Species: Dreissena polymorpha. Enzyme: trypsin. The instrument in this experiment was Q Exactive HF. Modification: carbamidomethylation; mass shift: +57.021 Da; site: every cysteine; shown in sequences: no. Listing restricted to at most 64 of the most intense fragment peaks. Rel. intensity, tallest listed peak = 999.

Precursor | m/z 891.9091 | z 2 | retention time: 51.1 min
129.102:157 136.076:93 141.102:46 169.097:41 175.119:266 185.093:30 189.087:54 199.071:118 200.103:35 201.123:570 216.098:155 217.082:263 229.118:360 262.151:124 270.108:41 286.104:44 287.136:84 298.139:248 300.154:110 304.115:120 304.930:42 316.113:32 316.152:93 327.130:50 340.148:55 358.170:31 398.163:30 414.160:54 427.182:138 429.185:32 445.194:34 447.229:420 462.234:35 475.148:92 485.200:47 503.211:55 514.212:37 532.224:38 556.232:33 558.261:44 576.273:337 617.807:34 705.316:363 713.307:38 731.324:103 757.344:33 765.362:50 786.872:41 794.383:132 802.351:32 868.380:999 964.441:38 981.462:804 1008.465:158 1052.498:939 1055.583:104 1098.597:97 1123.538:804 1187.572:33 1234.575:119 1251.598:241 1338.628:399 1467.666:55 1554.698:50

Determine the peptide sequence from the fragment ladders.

Precursor m/z 891.9091 at 2+ works out to 1781.804 Da neutral mass.

y ions, from the C-terminus, starting at water plus a proton (19.018):
y1 175.119: +156.101 = R
y2 262.151: +87.032 = S
y4 447.229: +185.078 = a gap that fits A + N, or G + Q (order open)
y5 576.273: +129.044 = E
y6 705.316: +129.043 = E
y7 868.380: +163.064 = Y
y8 981.462: +113.082 = L/I
y9 1052.498: +71.036 = A
y10 1123.538: +71.040 = A
y11 1251.598: +128.060 = Q
y12 1338.628: +87.030 = S
y13 1467.666: +129.038 = E
y14 1554.698: +87.032 = S
The last y ion falls 228.11 short of MH+, which corresponds to a gap that fits D + L/I, or E + V, or M + P (order open)

Start at 1.007 (a proton) and follow the b series from the N-terminus:
b2 229.118: +228.111 = a gap that fits D + L/I, or E + V, or M + P (order open)
b3 316.152: +87.034 = S
b4 445.194: +129.042 = E
b5 532.224: +87.030 = S
b7 731.324: +199.100 = a gap that fits A + Q (order open)
b8 802.351: +71.027 = A

Partial sequence: [228.111]SESQAALYEE[185.078]SR. Any L could be I.

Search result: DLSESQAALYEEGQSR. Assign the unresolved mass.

Gap 228.111 -> DL (228.111)
Gap 185.078 -> GQ (185.080)
The peptide's calculated mass is 1781.807 Da.

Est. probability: 0.99
Peak assignments: 175.119 y1 | 262.151 y2 | 447.229 y4 | 576.273 y5 | 705.316 y6 | 868.380 y7 | 981.462 y8 | 1052.498 y9 | 1123.538 y10 | 1251.598 y11 | 1338.628 y12 | 1467.666 y13 | 1554.698 y14 | 229.118 b2 | 316.152 b3 | 445.194 b4 | 532.224 b5 | 731.324 b7 | 802.351 b8 | 558.261 y5-H2O | 964.441 y8-NH3 | 1234.575 y11-NH3 | 298.139 b3-H2O | 427.182 b4-H2O | 514.212 b5-H2O | 713.307 b7-H2O | 201.123 a2 | 189.087 internal-SE-CO | 199.071 internal-SE-H2O | 200.103 internal-QA | 216.098 internal-SQ | 217.082 internal-SE | 286.104 internal-SES-H2O | 287.136 internal-SQA | 304.115 internal-SES | 316.113 internal-EEG | 358.170 internal-SQAA | 136.076 immonium Y